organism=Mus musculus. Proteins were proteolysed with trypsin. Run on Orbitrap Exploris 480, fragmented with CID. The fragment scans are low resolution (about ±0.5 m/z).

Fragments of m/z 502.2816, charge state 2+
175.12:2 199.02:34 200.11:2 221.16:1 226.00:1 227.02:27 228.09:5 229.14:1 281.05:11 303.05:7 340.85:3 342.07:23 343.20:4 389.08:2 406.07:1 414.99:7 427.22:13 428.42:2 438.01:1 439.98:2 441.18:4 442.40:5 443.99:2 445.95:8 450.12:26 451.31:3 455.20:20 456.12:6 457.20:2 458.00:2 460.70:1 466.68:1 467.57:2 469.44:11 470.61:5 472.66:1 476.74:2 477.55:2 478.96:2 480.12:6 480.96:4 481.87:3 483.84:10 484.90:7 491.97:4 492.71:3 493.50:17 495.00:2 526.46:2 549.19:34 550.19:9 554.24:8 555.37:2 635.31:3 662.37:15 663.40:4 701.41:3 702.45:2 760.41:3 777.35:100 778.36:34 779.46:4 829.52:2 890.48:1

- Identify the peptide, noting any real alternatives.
  IIDIVM[+15.9949]QR
Confidence: 99%

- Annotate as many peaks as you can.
  y2 at 303.05, y3 at 450.12, y4 at 549.19, y5 at 662.37, y6 at 777.35, y6^2+ at 389.08, y7^2+ at 445.95, b2 at 227.02, b3 at 342.07, b4 at 455.20, b5 at 554.24, b6 at 701.41, a2 at 199.02, a4 at 427.22, precursor-H2O^2+ at 493.50, y3 iso1 at 451.31, b4 iso1 at 456.12, y4 iso1 at 550.19, b5 iso1 at 555.37, y5 iso1 at 663.40, y6 iso1 at 778.36